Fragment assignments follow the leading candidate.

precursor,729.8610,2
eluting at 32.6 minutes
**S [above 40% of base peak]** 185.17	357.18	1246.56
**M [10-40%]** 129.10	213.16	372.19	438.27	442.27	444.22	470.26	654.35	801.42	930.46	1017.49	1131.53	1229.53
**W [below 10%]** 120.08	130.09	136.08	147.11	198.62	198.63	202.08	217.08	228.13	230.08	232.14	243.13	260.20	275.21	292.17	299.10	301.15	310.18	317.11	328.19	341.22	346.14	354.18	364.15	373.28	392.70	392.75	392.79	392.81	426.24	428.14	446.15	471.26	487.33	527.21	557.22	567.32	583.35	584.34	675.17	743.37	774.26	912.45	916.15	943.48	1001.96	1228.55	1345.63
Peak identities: 147.11 [y1 +K], 275.21 [y2 +K], 438.27 [y3 +Y], 567.32 [y4 +E], 654.35 [y5 +S], 801.42 [y6 +F], 930.46 [y7 +E], 1017.49 [y8 +S], 1131.53 [y9 +N], 1246.56 [y10 +D], 1345.63 [y11 +V], 213.16 [b2 +LV], 328.19 [b3 +D], 129.10 [y1-H2O], 130.09 [y1-NH3], 392.70 [y6-NH3 2+], 912.45 [y7-H2O], 1228.55 [y10-H2O], 1229.53 [y10-NH3], 310.18 [b3-H2O], 185.17 [a2], 202.08 [internal NS], 217.08 [internal SE], 230.08 [internal DN], 292.17 [internal YK], 299.10 [internal DNS-H2O], 317.11 [internal DNS], 346.14 [internal SEF-H2O], 364.15 [internal SEF], 446.15 [internal DNSE], 527.21 [internal FSEY], 120.08 [immonium F], 136.08 [immonium Y]
Call: LVDNSEFSEYKK (secure, 99%)
Modifications: none
Molecular formula: C65H99N15O23
Calculated mass: 1457.7038 Da
Bond coverage: 11 of 11
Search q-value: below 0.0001
Neutral mass: 1457.707 Da

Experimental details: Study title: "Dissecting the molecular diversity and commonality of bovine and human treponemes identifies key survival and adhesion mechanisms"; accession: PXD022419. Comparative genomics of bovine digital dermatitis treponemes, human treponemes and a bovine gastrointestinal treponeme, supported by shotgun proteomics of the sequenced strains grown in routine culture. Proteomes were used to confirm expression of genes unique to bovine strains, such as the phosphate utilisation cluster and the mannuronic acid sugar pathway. Sample conditions: organism: Treponema phagedenis; material: cell pellet. The digest was prepared with trypsin. Spectra were acquired on Q Exactive.